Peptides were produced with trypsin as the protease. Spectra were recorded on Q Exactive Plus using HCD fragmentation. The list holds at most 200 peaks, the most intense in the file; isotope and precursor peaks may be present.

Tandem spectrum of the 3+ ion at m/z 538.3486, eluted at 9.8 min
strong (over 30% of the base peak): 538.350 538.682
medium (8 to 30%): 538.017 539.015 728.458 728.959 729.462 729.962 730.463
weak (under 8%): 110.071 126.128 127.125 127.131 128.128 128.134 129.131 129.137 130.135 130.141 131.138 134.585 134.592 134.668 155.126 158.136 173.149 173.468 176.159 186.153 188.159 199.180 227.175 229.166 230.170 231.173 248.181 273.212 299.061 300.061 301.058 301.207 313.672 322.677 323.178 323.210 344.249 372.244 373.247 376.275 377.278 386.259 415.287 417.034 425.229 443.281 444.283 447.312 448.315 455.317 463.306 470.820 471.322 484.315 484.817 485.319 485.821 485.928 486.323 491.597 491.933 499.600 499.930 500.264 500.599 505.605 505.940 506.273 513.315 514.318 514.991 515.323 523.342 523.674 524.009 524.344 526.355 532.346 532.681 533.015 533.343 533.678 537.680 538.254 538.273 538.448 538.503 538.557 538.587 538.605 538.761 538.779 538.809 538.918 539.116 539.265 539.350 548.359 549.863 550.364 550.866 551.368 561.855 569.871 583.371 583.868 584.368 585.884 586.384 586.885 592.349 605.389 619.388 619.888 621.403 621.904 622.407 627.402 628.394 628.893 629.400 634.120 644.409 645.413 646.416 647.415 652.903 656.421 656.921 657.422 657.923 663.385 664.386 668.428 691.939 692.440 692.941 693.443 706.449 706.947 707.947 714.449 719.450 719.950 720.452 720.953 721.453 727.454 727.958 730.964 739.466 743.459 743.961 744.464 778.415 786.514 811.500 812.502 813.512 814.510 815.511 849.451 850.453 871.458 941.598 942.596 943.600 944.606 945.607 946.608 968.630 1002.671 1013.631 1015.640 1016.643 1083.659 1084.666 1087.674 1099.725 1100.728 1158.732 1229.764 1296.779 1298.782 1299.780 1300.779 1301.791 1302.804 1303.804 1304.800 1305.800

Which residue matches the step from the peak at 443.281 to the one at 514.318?
The residue matching the gap of 71.037 is alanine (A), residue mass 71.037.

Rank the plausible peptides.
[TMT6plex]-AAAAPK[TMT6plex]PTAK[TMT6plex]
Assignment confidence: 99%
Alternative assignments: n/a

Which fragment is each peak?
538.350 = precursor^3; 645.413 = y4; 484.817 = b6^2; 550.364 = y6^2; 127.131 = tag reporter; 127.125 = tag reporter; 126.128 = tag reporter; 230.170 = cleaved tag; 514.318 = b4; 129.137 = tag reporter; 128.134 = tag reporter; 128.128 = tag reporter; 550.866 = y6^2 iso1; 485.319 = b6^2 iso1; 131.138 = tag reporter; 656.921 = y9^2; 443.281 = b3; 129.131 = tag reporter; 130.141 = tag reporter; 646.416 = y4 iso1; 657.422 = y9^2 iso1; 585.884 = y7^2; 301.207 = b1; 372.244 = b2; 621.403 = y8^2; 376.275 = y1; 586.384 = y7^2 iso1; 1099.725 = y6; 515.323 = b4 iso1; 621.904 = y8^2 iso1; 447.312 = y2; 533.343 = b7^2; 532.346 = precursor-H2O^3; 583.868 = b8^2; 273.212 = a1; 548.359 = y3; 532.681 = precursor-H2O^3 iso1; 619.388 = b9^2; 551.368 = y6^2 iso2; 485.821 = b6^2 iso2; 344.249 = a2; 657.923 = y9^2 iso2; 533.015 = precursor-H2O^3 iso2; 619.888 = b9^2 iso1; 486.323 = a4; 1100.728 = y6 iso1; 231.173 = cleaved tag iso1; 444.283 = b3 iso1; 584.368 = b8^2 iso1; 627.402 = y4-H2O; 415.287 = a3; 968.630 = b6; 647.415 = y4 iso2; 130.135 = tag reporter; 586.885 = y7^2 iso2; 373.247 = b2 iso1; 622.407 = y8^2 iso2; 1002.671 = y5; 448.315 = y2 iso1; 323.210 = y4^2; 377.278 = y1 iso1; 526.355 = APK[TMT6plex] internal